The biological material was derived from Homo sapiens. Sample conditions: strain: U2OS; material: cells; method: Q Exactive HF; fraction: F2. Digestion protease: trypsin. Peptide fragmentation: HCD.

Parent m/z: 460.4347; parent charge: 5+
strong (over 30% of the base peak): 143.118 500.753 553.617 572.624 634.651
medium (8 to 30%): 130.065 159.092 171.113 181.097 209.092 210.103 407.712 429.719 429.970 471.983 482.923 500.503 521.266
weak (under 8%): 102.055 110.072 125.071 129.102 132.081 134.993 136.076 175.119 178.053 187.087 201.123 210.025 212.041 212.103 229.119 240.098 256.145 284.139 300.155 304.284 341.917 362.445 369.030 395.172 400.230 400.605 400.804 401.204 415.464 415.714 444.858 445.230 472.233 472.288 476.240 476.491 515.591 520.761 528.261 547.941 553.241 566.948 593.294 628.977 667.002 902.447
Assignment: AVEPWGPDLHRPEEREPQR
Assignment confidence: 0.99
Mods: none
Chemical formula: C100H152N32O31
Precursor error: +3.0 ppm
Matched intensity: 61%
Backbone bonds with an ion: 13 of 18
Organism: Homo sapiens
Precursor neutral mass: 2297.137 Da
Ions assigned:
y14^3	572.624
y15^3	634.651
a2	143.118
y13^3	553.617
b2	171.113
immonium W	159.092
y11^3	482.923
y6^2	407.712
y12^3	521.266
int(PW-28)	256.145
y1	175.119
y16^3	667.002
y7^2	472.233
y10^3	445.230
int(PW)	284.139
immonium H	110.072
int(PWGPD)	553.241
immonium E	102.055
y8^2	520.761
y3	400.230
int(VE-28)	201.123
int(VE)	229.119
b3	300.155
y16^5	400.605